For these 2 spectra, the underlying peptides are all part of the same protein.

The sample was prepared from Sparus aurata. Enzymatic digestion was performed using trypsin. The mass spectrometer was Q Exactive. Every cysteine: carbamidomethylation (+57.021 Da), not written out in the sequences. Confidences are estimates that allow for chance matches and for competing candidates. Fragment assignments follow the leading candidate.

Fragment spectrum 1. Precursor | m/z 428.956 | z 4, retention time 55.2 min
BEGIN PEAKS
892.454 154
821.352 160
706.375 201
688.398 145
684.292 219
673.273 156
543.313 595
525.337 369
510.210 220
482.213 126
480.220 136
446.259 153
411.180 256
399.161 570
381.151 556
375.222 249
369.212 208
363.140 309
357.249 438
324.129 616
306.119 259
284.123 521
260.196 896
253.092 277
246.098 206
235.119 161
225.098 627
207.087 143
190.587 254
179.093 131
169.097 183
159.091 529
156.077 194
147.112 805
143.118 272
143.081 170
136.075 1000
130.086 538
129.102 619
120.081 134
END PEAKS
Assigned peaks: y1 at 147.112, y2 at 260.196, y3 at 375.222, y4 at 446.259, y5 at 543.313, y6 at 706.375, y7 at 892.454, b2 at 225.098, b4 at 399.161, b7 at 684.292, b8 at 821.352, b8^2 at 411.180, y1-H2O at 129.102, y1-NH3 at 130.086, b2-H2O at 207.087, b4-H2O at 381.151, b5-H2O at 480.220, int. PA at 169.097, int. DH at 253.092, int. PAD at 284.123, int. ADH at 324.129, int. ADHW at 510.210, immonium Y at 136.075, immonium W at 159.091
Top candidate: HSSSVADHWYPADLK
Assignment confidence: 0.99

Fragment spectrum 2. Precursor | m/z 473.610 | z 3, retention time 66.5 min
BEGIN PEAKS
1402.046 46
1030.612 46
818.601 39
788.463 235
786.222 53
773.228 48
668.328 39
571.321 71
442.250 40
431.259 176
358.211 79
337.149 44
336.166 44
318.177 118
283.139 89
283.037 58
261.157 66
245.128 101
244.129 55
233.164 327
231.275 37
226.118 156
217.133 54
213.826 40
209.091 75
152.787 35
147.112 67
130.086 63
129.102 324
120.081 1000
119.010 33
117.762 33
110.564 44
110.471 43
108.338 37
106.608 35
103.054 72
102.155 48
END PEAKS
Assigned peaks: y1 at 147.112, y3 at 318.177, y4 at 431.259, y7 at 788.463, b2 at 261.157, y1-H2O at 129.102, y1-NH3 at 130.086, y2-NH3 at 244.129, b10-NH3^2 at 571.321, a2 at 233.164, int. PF-CO at 217.133, int. PF at 245.128, int. PFI at 358.211, immonium F at 120.081
Top candidate: FLQNKPFIIGNK
Assignment confidence: 0.99

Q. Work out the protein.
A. glutathione transferase (gstt1a, A0A671X715).

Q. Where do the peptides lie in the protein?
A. HSSSVADHWYPADLK (116-130), FLQNKPFIIGNK (191-202).

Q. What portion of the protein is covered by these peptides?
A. Out of 282 residues, 27; that is 10%.